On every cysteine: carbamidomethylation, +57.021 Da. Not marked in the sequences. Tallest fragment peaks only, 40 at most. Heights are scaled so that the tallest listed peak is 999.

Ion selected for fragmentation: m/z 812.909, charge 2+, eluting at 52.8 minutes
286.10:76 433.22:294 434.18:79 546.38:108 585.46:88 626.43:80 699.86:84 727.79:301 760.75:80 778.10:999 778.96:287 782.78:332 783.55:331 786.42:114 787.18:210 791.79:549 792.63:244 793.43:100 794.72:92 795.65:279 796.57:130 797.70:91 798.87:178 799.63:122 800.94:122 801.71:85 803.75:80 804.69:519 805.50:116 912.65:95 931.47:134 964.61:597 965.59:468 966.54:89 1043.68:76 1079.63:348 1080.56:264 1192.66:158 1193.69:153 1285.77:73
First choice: (+43.01)-QNFIDPLQNLHDK (90%)
PTMs: carbamylation on the N-terminus
Calculated monoisotopic mass: 1623.8005 Da
Backbone bonds with an ion: 6 of 12
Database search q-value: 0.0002
Organism: Mus musculus
Peak assignments:
286.10  b2
433.22  b3
434.18  b3 isotope
546.38  b4
626.43  y5
727.79  y12^2
964.61  y8
965.59  y8 isotope
1079.63  y9
1080.56  y9 isotope
1192.66  y10

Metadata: The origin of the sample is Mus musculus. Protease: trypsin. Instrument: Orbitrap Fusion ETD; fragmentation: CID. Fragment masses are of low resolution, good to about 0.5 m/z.